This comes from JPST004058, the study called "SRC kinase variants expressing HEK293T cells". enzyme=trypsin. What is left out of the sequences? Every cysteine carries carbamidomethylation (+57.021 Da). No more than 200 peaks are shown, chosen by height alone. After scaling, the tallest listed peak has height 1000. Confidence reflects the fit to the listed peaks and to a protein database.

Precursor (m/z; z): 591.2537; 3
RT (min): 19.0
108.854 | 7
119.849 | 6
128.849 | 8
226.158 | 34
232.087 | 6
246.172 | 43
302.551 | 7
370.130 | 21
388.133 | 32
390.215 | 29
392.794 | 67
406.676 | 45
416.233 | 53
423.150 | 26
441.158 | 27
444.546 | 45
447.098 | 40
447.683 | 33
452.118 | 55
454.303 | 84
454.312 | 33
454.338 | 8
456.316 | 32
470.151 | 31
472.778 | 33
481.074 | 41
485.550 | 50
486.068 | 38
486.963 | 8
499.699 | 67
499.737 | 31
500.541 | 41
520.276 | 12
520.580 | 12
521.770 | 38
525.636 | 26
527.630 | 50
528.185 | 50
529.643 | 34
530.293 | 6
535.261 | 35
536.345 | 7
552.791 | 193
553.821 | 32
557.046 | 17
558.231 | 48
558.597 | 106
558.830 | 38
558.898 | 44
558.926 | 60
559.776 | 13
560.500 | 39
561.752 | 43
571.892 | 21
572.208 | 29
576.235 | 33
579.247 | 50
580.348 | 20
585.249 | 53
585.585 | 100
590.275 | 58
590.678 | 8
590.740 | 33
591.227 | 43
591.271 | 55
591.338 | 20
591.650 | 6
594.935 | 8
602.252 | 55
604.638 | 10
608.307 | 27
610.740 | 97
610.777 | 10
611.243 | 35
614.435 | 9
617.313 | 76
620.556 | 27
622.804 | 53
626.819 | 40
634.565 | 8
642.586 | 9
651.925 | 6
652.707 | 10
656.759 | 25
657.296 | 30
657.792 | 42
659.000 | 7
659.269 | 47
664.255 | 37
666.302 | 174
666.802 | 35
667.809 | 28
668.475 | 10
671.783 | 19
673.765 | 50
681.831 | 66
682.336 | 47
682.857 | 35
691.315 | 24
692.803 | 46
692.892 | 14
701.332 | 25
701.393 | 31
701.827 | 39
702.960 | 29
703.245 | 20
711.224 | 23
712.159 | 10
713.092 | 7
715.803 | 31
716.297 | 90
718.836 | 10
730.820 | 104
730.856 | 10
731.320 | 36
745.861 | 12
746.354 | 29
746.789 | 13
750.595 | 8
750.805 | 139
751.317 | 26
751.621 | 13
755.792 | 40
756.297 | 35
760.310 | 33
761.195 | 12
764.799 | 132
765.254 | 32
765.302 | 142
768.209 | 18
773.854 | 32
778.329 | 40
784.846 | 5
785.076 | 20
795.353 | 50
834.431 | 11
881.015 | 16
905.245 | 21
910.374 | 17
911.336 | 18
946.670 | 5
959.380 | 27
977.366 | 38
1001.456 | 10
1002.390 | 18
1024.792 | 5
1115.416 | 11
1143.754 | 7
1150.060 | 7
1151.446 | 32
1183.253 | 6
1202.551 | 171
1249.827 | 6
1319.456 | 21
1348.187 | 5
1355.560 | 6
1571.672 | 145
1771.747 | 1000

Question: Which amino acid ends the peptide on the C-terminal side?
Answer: K = lysine.

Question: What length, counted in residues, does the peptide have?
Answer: It has 15 residues.

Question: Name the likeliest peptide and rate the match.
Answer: (pyro)-QAEEECAHRGS(ph)PLPK, probability 99%

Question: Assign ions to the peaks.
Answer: 388.13 int(EEE), 423.15 b4-H2O, 441.16 b4, 454.30 y4, 472.78 y9-H3PO4^2, 521.77 y9^2, 552.79 y10-H3PO4^2, 558.60 precursor-H3PO4^3, 558.93 precursor-H3PO4^3 isotope, 576.24 b10^2, 580.35 y6-H3PO4, 585.25 precursor-H2O^3, 585.59 precursor-NH3^3, 610.74 b11-H3PO4^2, 611.24 b11-H3PO4^2 isotope, 617.31 y11-H3PO4^2, 657.30 y11-H2O^2, 657.79 y11-NH3^2, 659.27 b12-H3PO4^2, 666.30 y11^2, 666.80 y11^2 isotope, 681.83 y12-H3PO4^2, 682.34 y12-H3PO4^2 isotope, 715.80 b13-H3PO4^2, 730.82 y12^2, 731.32 y12^2 isotope, 746.35 y13-H3PO4^2, 755.79 b13-H2O^2, 756.30 b13-H2O^2 isotope, 764.80 b13^2, 765.30 b13^2 isotope, 795.35 y13^2, 834.43 y7, 1151.45 b10, 1202.55 y10, 1571.67 y13-H2O, 1771.75 precursor

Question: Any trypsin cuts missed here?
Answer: Cleavage was missed after R9, for a total of 1.